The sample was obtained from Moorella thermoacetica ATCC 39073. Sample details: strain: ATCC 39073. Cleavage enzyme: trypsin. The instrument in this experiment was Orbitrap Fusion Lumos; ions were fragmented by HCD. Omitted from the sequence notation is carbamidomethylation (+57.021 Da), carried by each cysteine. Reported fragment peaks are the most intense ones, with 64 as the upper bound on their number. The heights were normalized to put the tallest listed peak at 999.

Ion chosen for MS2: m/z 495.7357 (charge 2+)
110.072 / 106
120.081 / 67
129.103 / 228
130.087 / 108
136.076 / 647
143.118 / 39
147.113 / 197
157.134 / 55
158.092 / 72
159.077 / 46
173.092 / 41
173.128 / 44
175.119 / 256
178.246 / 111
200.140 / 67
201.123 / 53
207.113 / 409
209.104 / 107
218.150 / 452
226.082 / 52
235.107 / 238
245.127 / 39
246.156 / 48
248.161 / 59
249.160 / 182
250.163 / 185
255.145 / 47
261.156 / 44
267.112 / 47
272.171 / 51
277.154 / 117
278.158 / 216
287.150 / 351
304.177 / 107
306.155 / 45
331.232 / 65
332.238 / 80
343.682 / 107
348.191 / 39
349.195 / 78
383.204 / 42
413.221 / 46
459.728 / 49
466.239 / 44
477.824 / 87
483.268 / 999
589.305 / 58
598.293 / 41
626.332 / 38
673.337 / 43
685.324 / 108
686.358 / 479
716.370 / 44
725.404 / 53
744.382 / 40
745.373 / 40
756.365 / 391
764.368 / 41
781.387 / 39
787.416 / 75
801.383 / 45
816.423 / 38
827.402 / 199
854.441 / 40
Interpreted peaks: {"y(1)": 175.119, "y(2)": 272.171, "y(4)": 483.268, "y(5)": 598.293, "y(6)": 685.324, "y(7)": 756.365, "y(8)": 827.402, "b(2)": 235.107, "y(1)-NH3": 158.092, "y(2)-NH3": 255.145, "y(4)-NH3": 466.239, "a(2)": 207.113, "AS internal": 159.077, "imm(Y)": 136.076}
ID: YAASDPNPR
Posterior probability: 0.99
PTMs: none
Elemental formula: C42H63N13O15
Monoisotopic mass: 989.4567 Da
Precursor error: +0.2 ppm
Intensity explained: 42%
Bonds covered: 7 of 8
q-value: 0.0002
Stretches of unproven order: P6-N7